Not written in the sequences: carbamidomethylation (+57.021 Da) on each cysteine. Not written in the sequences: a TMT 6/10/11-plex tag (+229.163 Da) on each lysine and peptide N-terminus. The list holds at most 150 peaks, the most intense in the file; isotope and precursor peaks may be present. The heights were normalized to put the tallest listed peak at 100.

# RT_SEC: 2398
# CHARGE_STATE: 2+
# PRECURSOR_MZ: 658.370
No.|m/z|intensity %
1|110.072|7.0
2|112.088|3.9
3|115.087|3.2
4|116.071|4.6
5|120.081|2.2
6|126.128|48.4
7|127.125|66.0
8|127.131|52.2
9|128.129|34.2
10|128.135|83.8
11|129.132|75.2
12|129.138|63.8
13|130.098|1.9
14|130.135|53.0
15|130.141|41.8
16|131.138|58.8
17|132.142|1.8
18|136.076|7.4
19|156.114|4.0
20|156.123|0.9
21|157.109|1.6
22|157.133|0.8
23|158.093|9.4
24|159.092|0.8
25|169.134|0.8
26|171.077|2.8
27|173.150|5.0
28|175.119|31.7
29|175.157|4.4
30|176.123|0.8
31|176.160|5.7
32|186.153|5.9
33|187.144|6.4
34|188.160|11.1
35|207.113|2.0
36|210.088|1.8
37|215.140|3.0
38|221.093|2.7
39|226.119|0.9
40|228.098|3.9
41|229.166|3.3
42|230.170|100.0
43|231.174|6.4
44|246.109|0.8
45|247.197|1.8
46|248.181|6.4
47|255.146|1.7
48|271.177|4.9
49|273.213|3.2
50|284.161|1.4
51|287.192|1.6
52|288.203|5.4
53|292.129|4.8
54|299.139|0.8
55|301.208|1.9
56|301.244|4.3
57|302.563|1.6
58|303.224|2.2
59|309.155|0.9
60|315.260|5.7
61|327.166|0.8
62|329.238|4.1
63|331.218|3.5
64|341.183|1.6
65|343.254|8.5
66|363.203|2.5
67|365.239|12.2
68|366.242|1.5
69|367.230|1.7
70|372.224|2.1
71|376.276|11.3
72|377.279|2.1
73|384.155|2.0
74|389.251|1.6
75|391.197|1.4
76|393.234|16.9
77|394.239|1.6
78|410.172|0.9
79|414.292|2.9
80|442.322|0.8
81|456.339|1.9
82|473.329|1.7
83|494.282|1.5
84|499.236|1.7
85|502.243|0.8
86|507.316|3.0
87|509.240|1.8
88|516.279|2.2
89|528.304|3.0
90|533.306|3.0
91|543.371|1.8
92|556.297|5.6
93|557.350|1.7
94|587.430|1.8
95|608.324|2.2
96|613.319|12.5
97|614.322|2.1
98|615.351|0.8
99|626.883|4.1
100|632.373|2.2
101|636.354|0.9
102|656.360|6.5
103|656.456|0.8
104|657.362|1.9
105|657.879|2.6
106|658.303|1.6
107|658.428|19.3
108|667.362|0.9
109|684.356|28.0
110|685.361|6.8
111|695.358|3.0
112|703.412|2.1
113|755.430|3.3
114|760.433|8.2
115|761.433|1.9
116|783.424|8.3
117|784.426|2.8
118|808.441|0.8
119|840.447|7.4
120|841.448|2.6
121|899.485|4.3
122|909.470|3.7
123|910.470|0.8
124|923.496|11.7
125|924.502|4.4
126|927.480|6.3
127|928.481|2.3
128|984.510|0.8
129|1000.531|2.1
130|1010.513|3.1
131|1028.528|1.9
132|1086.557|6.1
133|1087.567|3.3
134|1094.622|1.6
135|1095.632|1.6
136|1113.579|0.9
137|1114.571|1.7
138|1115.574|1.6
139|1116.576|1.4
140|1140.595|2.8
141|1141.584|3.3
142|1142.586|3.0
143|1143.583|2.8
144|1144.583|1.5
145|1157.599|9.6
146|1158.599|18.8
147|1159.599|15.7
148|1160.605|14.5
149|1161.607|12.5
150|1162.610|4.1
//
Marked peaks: imm R-NH3 112.09; reporter ion 126.13; reporter ion 127.13; reporter ion 127.13; reporter ion 128.13; reporter ion 128.14; reporter ion 129.13; reporter ion 129.14; reporter ion 130.14; reporter ion 130.14; reporter ion 131.14; reporter ion isotope 132.14; imm Y 136.08; y1-H2O 157.11; y1-NH3 158.09; y1 175.12; y1 isotope 176.12; int GST-H2O 228.10; whole tag 230.17; whole tag isotope 231.17; int GST 246.11; y2-NH3 271.18; y2 288.20; int YGA 292.13; a1 365.24; a1 isotope 366.24; y3-NH3 372.22; y3 389.25; int YGAV 391.20; b1 393.23; b1 isotope 394.24; y5-NH3 516.28; a2 528.30; y5 533.31; b2 556.30; b3 613.32; b3 isotope 614.32; y6-NH3 615.35; y6 632.37; a4 656.36; a4 isotope 657.36; b4 684.36; b4 isotope 685.36; y7 703.41; a5 755.43; y8 760.43; y8 isotope 761.43; b5 783.42; b5 isotope 784.43; b6 840.45; b6 isotope 841.45; a7 899.49; b7-H2O 909.47; b7-H2O isotope 910.47; y9 923.50; y9 isotope 924.50; b7 927.48; b7 isotope 928.48; a8 1000.53; b8-H2O 1010.51; b8 1028.53
Peptide candidates:
1. YYGAVGSTLR [90%]
Molecular formula: C57[13C]4H95N14[15N]O17
Cleavages seen: 9 of 9
From protein: Titin (Ttn, A2ASS6)
Location: 32427-32436
Observed mass: 1314.725 Da
Order taken from the database: none

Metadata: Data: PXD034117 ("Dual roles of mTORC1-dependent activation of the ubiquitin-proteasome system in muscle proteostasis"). Sample: Mus musculus. Experimental condition: material: skeletal muscle. The protein sample was treated with trypsin for digestion. The measurements were made on Q Exactive HF.